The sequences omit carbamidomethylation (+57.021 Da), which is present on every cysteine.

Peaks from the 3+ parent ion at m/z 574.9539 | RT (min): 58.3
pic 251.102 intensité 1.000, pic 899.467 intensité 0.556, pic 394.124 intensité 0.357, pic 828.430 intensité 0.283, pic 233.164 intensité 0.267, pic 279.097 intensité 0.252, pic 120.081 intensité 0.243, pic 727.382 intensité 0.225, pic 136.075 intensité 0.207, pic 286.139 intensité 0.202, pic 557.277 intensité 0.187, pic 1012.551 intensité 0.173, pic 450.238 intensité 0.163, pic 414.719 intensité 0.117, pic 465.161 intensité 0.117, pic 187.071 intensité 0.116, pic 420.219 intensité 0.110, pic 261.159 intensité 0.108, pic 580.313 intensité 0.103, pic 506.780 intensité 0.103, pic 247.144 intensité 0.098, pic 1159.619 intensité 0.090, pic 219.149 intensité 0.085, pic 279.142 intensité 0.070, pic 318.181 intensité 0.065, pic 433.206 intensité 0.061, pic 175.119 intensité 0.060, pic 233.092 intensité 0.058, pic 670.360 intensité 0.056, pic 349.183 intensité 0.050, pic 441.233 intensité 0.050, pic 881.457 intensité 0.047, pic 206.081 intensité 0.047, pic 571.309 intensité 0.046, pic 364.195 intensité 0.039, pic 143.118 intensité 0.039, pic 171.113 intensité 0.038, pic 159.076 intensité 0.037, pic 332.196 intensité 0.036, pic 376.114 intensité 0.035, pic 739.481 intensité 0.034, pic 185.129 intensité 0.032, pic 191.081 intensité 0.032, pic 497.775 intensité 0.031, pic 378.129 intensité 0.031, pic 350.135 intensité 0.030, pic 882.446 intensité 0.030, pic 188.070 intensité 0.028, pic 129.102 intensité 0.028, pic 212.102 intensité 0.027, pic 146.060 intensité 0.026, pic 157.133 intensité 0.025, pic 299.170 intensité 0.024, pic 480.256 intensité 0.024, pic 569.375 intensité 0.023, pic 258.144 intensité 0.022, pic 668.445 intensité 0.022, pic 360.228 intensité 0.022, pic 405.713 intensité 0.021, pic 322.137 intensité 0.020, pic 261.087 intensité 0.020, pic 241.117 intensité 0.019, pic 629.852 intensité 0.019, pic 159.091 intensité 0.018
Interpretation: DYDAVFIATGLHASSR [secure, 99%]
Modifications: none
Monoisotopic mass: 1721.8373 Da
Mass error: +1.5 ppm
Share of listed intensity explained: 92%
Bonds covered: 13 of 15
Residues the ladder does not order: D1-Y2
Ions assigned:
120.081,imm. F
136.075,imm. Y
143.118,int(AV-CO)
159.076,int(TG)
171.113,int(AV)
175.119,y1
187.071,int(DA)
219.149,int(VF-CO)
233.164,int(FI-CO)
247.144,int(VF)
251.102,a2
261.087,b2-H2O
261.159,int(FI)
279.097,b2
279.142,y5²⁺
286.139,int(DAV)
318.181,int(AVF)
332.196,int(FIA)
349.183,y3
350.135,int(YDA)
360.228,int(VFI)
364.195,y7²⁺
376.114,b3-H2O
394.124,b3
405.713,y8-H2O²⁺
414.719,y8²⁺
420.219,y4
433.206,int(DAVF)
441.233,y9-H2O²⁺
450.238,y9²⁺
465.161,b4
497.775,y10-H2O²⁺
506.780,y10²⁺
557.277,y5
571.309,y11-H2O²⁺
580.313,y11²⁺
629.852,y12²⁺
670.360,y6
727.382,y7
828.430,y8
881.457,y9-H2O
882.446,y9-NH3
899.467,y9
1012.551,y10
1159.619,y11
Likely co-fragmented peptide: IANLAVIIPAR/2 at m/z 575.87, with b2 185.129, b3 299.170, y5 569.375, y6 668.445, y7 739.481

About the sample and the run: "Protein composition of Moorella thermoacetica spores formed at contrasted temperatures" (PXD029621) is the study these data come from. The material is from Moorella thermoacetica ATCC 39073. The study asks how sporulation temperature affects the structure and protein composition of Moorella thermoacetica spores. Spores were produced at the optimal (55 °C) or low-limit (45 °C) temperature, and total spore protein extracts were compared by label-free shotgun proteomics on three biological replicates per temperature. Conditions of this sample: strain: ATCC 39073; material: spores; treatment: sporulation at 55 °C; medium: meat liver agar; extract: total spore protein extract. Protease used: trypsin. MS instrument: Exactive Plus | fragmentation: HCD.